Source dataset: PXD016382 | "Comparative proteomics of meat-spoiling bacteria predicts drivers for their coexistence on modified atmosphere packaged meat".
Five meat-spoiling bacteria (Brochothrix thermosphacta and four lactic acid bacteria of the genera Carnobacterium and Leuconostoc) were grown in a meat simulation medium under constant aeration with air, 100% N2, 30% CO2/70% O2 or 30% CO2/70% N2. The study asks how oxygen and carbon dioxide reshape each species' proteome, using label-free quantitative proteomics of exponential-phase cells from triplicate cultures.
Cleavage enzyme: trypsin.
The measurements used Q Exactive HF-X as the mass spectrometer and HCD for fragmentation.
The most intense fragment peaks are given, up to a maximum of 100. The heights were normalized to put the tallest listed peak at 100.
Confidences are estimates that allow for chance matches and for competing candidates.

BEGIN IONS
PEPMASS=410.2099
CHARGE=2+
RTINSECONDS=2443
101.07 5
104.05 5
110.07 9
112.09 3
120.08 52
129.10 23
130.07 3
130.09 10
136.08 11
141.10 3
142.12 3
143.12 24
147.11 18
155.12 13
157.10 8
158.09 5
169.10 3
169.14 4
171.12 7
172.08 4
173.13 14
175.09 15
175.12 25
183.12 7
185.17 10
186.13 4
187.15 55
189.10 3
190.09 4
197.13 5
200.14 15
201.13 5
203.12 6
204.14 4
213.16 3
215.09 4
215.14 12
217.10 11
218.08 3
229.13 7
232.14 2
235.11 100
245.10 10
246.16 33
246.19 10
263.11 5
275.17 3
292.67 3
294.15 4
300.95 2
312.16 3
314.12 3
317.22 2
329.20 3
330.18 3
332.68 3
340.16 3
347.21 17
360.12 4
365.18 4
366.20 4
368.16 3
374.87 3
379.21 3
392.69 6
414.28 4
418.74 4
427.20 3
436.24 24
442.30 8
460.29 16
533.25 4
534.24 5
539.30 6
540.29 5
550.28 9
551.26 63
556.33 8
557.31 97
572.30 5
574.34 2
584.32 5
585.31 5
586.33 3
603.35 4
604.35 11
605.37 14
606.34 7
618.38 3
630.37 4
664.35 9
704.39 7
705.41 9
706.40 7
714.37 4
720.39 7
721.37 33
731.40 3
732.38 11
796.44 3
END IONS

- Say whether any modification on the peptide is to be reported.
  Yes, modified as follows: ammonia loss on N3.

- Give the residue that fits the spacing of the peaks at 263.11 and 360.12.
  With a residue mass of 97.02, asparagine (N) with ammonia loss matches the gap of 97.01.

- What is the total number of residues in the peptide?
  7 residues in total.

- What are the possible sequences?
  {"DFN[Ammonia-loss]LTAR": "strong"}

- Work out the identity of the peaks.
  175.12	y1
246.16	y2
347.21	y3
460.29	y4
557.31	y5
704.39	y6
263.11	b2
360.12	b3
158.09	y1-NH3
229.13	y2-NH3
329.20	y3-H2O
330.18	y3-NH3
539.30	y5-H2O
245.10	b2-H2O
235.11	a2
294.15	internal-N[Ammonia-loss]LT-H2O
312.16	internal-N[Ammonia-loss]LT
112.09	imm R-NH3
120.08	imm F